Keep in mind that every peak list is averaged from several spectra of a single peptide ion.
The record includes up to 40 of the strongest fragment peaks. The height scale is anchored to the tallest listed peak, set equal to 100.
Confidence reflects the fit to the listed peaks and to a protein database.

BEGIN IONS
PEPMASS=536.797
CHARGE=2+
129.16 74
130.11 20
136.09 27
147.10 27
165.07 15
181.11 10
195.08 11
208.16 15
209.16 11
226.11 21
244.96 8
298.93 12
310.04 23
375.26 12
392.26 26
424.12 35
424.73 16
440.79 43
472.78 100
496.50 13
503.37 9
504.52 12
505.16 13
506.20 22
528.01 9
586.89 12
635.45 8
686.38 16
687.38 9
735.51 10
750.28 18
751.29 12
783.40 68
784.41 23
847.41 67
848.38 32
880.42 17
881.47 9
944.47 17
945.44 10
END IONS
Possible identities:
1) KPPPM[+15.9949]PVYK | 0.99
PTMs: oxidation on M5
Bond coverage: 6 of 8
Identified fragments:
  129.16 y1-H2O
  136.09 imm(Y)
  147.10 y1
  208.16 b2-H2O
  226.11 b2
  310.04 y2
  392.26 a4 or y3-NH3
  424.12 y7^2
  472.78 y8^2
  506.20 y4
  528.01 precursor-H2O^2
  750.28 y6
  847.41 y7
  848.38 y7 13C
  944.47 y8
  945.44 y8 13C

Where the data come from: Species of origin: Zea mays. Ion dissociation was performed by HCD. Fragment masses are of low resolution, good to about 0.5 m/z.